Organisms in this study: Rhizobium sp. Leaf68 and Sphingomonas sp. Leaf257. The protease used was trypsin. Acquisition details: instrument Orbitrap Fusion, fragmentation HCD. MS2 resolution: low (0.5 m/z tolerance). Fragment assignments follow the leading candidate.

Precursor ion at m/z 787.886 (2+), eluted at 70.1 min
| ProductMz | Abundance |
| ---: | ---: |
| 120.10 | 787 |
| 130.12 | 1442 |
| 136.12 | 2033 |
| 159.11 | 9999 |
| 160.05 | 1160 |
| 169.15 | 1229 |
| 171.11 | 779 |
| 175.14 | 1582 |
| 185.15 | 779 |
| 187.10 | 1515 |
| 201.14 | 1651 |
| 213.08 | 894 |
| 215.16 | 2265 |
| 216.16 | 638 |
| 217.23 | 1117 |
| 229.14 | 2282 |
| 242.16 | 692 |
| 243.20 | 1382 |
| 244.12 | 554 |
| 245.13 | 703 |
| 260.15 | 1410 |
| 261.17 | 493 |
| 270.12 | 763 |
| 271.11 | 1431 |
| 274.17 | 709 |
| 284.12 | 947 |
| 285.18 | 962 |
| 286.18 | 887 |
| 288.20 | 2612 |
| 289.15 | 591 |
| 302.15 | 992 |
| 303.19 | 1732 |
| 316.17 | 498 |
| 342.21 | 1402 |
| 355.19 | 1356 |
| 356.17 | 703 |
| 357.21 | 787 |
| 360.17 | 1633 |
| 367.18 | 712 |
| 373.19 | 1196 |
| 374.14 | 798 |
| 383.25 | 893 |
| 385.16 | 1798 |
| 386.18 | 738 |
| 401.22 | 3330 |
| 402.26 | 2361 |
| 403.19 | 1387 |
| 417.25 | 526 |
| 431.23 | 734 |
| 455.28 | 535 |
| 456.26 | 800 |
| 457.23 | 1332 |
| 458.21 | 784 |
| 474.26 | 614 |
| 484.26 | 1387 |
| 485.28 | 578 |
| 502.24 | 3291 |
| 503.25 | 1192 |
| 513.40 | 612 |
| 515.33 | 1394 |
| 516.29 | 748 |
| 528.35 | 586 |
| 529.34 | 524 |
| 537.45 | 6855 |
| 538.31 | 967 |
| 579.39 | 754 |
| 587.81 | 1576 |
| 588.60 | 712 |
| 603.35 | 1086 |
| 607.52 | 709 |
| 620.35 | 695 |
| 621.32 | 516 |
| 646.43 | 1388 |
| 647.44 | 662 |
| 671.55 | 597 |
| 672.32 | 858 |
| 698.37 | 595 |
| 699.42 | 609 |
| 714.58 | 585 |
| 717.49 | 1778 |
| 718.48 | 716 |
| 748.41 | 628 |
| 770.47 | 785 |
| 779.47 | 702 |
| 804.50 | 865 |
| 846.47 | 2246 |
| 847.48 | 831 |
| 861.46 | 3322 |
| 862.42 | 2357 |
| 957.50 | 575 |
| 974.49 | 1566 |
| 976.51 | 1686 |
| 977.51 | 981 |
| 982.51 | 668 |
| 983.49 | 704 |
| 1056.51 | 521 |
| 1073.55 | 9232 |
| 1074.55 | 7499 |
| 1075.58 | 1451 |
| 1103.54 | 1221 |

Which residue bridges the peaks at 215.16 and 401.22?
They sit 186.06 apart, and that matches tryptophan (W) (residue mass 186.08).

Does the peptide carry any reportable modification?
No.

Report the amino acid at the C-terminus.
Arginine, written R.

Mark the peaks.
mz,ion
175.14,y1+
303.19,y2+
402.26,y3+
515.33,y4+
646.43,y5+
717.49,y6+
804.50,y7+
861.46,y8+
431.23,y8++
976.51,y9+
1073.55,y10+
537.45,y10++
587.81,y11++
215.16,b2+
401.22,b3+
502.24,b4+
285.18,y2-H2O+
699.42,y6-H2O+
1056.51,y10-NH3+
383.25,b3-H2O+
484.26,b4-H2O+
187.10,a2+
373.19,a3+
474.26,a4+
159.11,immonium W
485.28,b4-H2O+ iso1
503.25,b4+ iso1
647.44,y5+ iso1
718.48,y6+ iso1
862.42,y8+ iso1
977.51,y9+ iso1
1074.55,y10+ iso1

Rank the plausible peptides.
  VDWTPDGSAMLVQR (very strong)

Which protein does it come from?
Peptidase S9 (SB4_03005, A0A147J246, Sphingomonas sanguinis), residues 304 to 317; number of other genes with the same peptide: 5.

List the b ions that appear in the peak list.
b2, b3 and b4.

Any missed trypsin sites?
No missed cleavages.

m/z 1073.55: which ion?
The peak at m/z 1073.55 is y10+: the last 10 residues (PDGSAMLVQR), charge 1+.